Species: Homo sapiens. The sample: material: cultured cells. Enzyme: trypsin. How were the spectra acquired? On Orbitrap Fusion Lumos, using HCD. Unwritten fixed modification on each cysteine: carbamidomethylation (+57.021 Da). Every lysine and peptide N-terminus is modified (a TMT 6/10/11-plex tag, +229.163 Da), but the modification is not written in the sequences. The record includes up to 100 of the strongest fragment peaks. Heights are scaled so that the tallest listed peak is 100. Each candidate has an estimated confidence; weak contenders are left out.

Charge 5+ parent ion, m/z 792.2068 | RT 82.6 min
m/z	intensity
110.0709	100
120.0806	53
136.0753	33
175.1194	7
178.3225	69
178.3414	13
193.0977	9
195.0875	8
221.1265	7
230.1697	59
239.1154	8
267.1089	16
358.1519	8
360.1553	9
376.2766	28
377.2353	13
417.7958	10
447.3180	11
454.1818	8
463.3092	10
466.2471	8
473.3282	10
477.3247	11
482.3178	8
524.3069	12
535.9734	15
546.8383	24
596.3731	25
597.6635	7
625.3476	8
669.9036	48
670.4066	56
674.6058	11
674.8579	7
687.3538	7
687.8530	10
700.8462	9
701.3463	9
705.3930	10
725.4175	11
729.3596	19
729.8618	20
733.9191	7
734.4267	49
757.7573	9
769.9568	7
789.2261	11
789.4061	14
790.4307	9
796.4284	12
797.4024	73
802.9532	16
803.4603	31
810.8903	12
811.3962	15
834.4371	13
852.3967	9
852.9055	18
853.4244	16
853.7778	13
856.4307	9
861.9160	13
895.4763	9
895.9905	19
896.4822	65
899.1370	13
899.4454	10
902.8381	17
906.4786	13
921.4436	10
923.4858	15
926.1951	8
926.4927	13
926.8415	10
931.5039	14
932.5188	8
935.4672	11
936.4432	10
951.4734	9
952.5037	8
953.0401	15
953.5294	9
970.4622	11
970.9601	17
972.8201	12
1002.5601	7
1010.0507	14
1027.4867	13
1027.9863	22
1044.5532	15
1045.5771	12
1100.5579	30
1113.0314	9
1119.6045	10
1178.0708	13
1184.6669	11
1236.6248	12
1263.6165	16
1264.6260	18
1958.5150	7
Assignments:
* 376.28 = y1
* 477.32 = y2
* 417.80 = y3^2
* 482.32 = y4^2
* 546.84 = y5^2
* 596.37 = y6^2
* 669.90 = y7^2
* 734.43 = y8^2
* 802.95 = y9^2
* 895.99 = y11^2
* 597.66 = y11^3
* 377.24 = b1
* 524.31 = b2
* 625.35 = b3
* 797.40 = b5
* 896.48 = b6
* 1100.56 = b8
* 1263.62 = b9
* 700.85 = b10^2
* 729.36 = b11^2
* 810.89 = b12^2
* 970.46 = b15^2
* 1027.49 = b16^2
* 725.42 = y8-H2O^2
* 852.40 = b13-H2O^2
* 195.09 = internal HG
* 239.12 = internal EH-CO
* 267.11 = internal EH
* 358.15 = internal GYH
* 110.07 = H immonium
* 120.08 = F immonium
* 136.08 = Y immonium
* 230.17 = tag ion
* 670.41 = y7^2+i
* 701.35 = b10^2+i
* 729.86 = b11^2+i
* 803.46 = y9^2+i
* 811.40 = b12^2+i
* 852.91 = b13-H2O^2+i
* 970.96 = b15^2+i
* 1027.99 = b16^2+i
* 1264.63 = b9+i
Top hit: FFTGDVFGYHGYTFANLGEHEFVEEKTK (near certain, 99%)
Calculated mass: 3956.0030 Da; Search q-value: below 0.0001; Organism: Homo sapiens; Order not shown by the fragments: G4-D5, F7-G8, T13-A15, G18-E19